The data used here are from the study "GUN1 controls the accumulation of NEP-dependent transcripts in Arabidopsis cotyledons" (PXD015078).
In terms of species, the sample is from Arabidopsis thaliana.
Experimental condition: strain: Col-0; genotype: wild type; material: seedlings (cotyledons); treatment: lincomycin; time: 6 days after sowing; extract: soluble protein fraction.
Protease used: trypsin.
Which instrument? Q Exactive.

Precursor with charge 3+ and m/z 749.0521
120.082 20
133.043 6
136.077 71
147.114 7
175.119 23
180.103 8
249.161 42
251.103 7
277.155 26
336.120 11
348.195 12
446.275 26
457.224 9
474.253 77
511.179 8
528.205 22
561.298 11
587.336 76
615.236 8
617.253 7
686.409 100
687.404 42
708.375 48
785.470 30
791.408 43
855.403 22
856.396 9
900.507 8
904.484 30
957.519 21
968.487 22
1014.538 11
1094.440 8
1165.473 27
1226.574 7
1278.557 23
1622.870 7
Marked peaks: Y immonium at 136.077, y1 at 175.119, a2 at 249.161, b2 at 277.155, b3 at 348.195, y4-NH3 at 457.224, y4 at 474.253, PSNGGD internal at 528.205, y5 at 587.336, y6 at 686.409, y7 at 785.470, y8 at 900.507, y9 at 957.519, y10 at 1014.538
Plausible peptides:
1. YIAVGNEVSPSNGGDVVLPAMR [strong]
Mods: none; Elemental formula: C97H157N27O32S; Share of listed intensity explained: 56%; Backbone bonds with an ion: 10 of 21